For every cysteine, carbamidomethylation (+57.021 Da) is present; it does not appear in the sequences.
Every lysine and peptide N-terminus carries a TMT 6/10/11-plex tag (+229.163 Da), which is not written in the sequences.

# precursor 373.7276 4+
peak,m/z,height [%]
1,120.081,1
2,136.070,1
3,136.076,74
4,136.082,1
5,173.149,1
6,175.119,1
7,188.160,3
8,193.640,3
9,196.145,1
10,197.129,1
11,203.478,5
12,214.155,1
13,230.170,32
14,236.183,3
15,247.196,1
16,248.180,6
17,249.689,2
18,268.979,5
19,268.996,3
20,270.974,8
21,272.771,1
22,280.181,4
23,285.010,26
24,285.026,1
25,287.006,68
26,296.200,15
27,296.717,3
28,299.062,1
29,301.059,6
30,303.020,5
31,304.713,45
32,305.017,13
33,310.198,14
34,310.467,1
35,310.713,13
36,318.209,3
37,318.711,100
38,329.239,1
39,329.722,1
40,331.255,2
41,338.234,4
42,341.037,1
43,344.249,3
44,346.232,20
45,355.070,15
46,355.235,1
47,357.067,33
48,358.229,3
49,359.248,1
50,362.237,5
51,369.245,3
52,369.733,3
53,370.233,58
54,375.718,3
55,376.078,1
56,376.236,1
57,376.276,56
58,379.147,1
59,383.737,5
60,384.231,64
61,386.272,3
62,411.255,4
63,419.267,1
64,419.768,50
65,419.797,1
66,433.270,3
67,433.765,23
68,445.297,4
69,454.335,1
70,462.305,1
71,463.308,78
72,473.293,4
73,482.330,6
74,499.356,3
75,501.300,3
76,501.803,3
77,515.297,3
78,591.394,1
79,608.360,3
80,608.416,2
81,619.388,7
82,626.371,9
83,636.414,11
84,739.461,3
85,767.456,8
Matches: {"RIHMVYSK": 0.99}
Modifications: only the fixed ones; Calculated monoisotopic mass: 1490.8797 Da; Error: +1.0 ppm; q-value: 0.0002; Observed mass: 1490.881 Da; Order not fixed by the main ion series: none
What each peak is: 136.076 -> Imm-Y, 193.640 -> b1^2+, 230.170 -> tag ion, 310.198 -> b3-17^2+, 318.711 -> b3^2+, 359.248 -> y1-17, 375.718 -> b4-17^2+, 376.276 -> y1, 384.231 -> b4^2+, 386.272 -> b1, 433.765 -> b5^2+, 445.297 -> y2-18, 463.308 -> y2, 482.330 -> b2-17, 499.356 -> b2, 515.297 -> b6^2+, 608.360 -> y3-18, 608.416 -> a3, 619.388 -> b3-17, 626.371 -> y3, 636.414 -> b3, 739.461 -> a4, 767.456 -> b4

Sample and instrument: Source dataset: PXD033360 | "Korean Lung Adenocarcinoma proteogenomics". Sample: Homo sapiens. Conditions of this sample: material: lung tissue; clinical group: never-smoker lung adenocarcinoma without EGFR or ALK alteration; extract: tryptic peptides, high-pH reversed-phase fraction, global proteome; fraction: 21. Proteins were proteolysed with trypsin. Which instrument and fragmentation? Q Exactive and HCD.